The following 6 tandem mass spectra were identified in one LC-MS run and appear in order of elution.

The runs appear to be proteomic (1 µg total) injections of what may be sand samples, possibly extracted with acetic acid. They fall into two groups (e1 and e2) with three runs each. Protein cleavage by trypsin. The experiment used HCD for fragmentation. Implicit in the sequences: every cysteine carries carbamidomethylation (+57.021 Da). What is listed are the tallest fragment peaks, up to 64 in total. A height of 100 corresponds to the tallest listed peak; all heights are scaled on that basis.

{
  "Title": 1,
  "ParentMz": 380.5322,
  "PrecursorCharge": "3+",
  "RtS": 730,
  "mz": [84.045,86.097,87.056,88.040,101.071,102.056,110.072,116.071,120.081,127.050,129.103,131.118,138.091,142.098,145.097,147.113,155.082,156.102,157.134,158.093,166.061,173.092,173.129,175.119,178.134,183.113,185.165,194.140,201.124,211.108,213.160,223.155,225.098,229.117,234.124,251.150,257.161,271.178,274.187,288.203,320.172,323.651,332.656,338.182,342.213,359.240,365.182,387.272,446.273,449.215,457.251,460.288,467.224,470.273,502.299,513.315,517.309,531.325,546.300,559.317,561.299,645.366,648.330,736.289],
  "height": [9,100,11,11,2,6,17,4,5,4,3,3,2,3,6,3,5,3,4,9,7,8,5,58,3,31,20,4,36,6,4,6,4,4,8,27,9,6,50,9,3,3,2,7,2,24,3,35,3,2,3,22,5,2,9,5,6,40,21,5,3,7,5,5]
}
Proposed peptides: {"LHSENGDLVR": 0.99}
Modifications: none; Chemical formula: C47H78N16O17; Mass error: +1.5 ppm; Intensity explained: 62%
Ion assignments:
84.045  E-H2O immonium
86.097  L/I immonium
87.056  N immonium
88.040  D immonium
102.056  E immonium
110.072  H immonium
158.093  y1-NH3
175.119  y1
185.165  internal LV-CO
194.140  y3++
201.124  internal DL-CO
213.160  internal LV
223.155  a2
225.098  internal HS
229.117  internal DL
251.150  b2
257.161  y2-NH3
274.187  y2
320.172  b3-H2O
338.182  b3
387.272  y3
449.215  b4-H2O
467.224  b4
502.299  y4
559.317  y5
736.289  b7-NH3

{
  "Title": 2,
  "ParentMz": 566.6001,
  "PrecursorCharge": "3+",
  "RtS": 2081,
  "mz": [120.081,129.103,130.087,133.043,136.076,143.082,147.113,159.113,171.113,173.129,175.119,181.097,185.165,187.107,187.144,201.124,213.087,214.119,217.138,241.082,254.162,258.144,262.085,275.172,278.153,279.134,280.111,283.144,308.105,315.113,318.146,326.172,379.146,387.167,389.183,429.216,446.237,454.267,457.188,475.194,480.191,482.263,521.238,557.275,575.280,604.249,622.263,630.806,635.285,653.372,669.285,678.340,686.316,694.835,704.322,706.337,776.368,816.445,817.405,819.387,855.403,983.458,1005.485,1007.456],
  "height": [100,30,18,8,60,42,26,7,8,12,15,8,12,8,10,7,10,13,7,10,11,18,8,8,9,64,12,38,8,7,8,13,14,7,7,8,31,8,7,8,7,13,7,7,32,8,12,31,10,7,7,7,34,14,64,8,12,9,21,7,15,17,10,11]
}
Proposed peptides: {"AAATCFASTIEEGNQK": 0.99}
Modifications: only the fixed ones; Chemical formula: C70H112N20O27S; Mass error: +3.4 ppm; Intensity explained: 55%
Ion assignments:
120.081  F immonium
129.103  y1-H2O
130.087  y1-NH3
133.043  C(cam) immonium
143.082  b2
147.113  y1
214.119  b3
258.144  y2-NH3
262.085  internal TC
275.172  y2
279.134  y5-H2O++
280.111  internal CF-CO
308.105  internal CF
379.146  internal CFA
446.237  y4
457.188  b5-H2O
475.194  b5
480.191  internal ATCF
575.280  y5
622.263  b6
686.316  y6-H2O
704.322  y6
817.405  y7
1005.485  y9

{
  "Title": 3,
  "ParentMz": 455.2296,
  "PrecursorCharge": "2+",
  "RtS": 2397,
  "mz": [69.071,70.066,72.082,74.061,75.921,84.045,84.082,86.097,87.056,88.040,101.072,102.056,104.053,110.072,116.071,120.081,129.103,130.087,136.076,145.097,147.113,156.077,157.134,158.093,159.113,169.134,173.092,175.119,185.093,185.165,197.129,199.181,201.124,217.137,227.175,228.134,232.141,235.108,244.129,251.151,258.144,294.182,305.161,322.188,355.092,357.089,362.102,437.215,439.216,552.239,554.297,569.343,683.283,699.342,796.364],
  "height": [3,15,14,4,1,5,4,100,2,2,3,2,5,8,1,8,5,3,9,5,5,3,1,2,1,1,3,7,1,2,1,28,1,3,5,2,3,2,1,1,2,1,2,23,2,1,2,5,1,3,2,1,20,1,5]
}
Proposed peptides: {"IIMDDFR": 0.99}
Modifications: none; Chemical formula: C40H64N10O12S; Mass error: +2.3 ppm; Intensity explained: 63%
Ion assignments:
86.097  L/I immonium
88.040  D immonium
104.053  M immonium
120.081  F immonium
158.093  y1-NH3
175.119  y1
199.181  a2
227.175  b2
305.161  y2-NH3
322.188  y2
362.102  internal MDD
437.215  y3
552.239  y4
683.283  y5
796.364  y6

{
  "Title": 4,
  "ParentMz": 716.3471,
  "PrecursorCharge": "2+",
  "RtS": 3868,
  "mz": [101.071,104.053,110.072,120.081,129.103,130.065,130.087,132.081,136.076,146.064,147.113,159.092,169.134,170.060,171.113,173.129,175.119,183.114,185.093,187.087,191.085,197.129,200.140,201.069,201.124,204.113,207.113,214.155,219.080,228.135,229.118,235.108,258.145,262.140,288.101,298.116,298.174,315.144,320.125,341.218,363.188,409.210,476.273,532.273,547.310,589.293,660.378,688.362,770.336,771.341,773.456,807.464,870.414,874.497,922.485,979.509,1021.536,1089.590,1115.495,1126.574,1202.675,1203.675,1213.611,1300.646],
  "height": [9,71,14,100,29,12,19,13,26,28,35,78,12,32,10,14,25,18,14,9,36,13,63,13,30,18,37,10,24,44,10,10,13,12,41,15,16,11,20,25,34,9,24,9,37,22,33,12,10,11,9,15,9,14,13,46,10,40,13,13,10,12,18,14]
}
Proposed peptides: {"MSSFGDFIALSEK": 0.99}
Modifications: none; Chemical formula: C64H98N14O21S; Mass error: +3.1 ppm; Intensity explained: 42%
Ion assignments:
104.053  M immonium
120.081  F immonium
129.103  y1-H2O
130.087  y1-NH3
147.113  y1
191.085  a2
201.069  b2-H2O
219.080  b2
258.145  y2-H2O
288.101  b3-H2O
320.125  internal FGD
363.188  y3
476.273  y4
547.310  y5
807.464  y7
922.485  y8
979.509  y9
1126.574  y10
1213.611  y11
1300.646  y12

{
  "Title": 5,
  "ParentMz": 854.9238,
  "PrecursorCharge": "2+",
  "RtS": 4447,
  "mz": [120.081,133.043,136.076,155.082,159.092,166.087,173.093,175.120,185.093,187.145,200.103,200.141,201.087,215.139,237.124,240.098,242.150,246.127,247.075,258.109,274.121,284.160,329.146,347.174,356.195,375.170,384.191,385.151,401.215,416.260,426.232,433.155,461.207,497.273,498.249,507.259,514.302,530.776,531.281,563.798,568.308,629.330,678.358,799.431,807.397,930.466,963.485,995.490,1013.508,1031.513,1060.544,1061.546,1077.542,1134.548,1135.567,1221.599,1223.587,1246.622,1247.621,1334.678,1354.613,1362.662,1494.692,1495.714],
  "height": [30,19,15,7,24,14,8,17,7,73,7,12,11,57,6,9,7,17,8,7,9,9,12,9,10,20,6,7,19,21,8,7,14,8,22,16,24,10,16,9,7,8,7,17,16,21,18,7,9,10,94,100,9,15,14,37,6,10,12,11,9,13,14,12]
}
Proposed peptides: {"TICLSGFMGIDLPER": 0.99}
Modifications: only the fixed ones; Chemical formula: C74H121N19O23S2; Mass error: +0.4 ppm; Intensity explained: 38%
Ion assignments:
120.081  F immonium
133.043  C(cam) immonium
175.120  y1
187.145  a2
215.139  b2
347.174  a3
375.170  b3
384.191  y3-NH3
401.215  y3
497.273  y4-NH3
514.302  y4
629.330  y5
799.431  y7
930.466  y8
1077.542  y9
1134.548  y10
1221.599  y11
1334.678  y12
1494.692  y13

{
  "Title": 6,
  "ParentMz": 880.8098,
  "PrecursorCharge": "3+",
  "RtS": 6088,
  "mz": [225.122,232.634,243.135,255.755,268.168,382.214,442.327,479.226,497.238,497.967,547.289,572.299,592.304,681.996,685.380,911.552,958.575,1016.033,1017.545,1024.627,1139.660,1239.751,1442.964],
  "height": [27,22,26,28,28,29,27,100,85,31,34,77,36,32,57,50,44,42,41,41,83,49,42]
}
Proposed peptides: {"(pyro)-QLANSLATLQTDYVDLLLIHYPR": 0.90}
Modifications: cyclisation to pyroglutamate on the N-terminus; Chemical formula: C121H190N30O36; Mass error: +4.4 ppm; Intensity explained: 61%
Ion assignments:
225.122  b2
268.168  a3
479.226  b5-H2O
497.238  b5
572.299  y4
592.304  b6-H2O
685.380  y5
911.552  y7
1016.033  y17++
1024.627  y8
1139.660  y9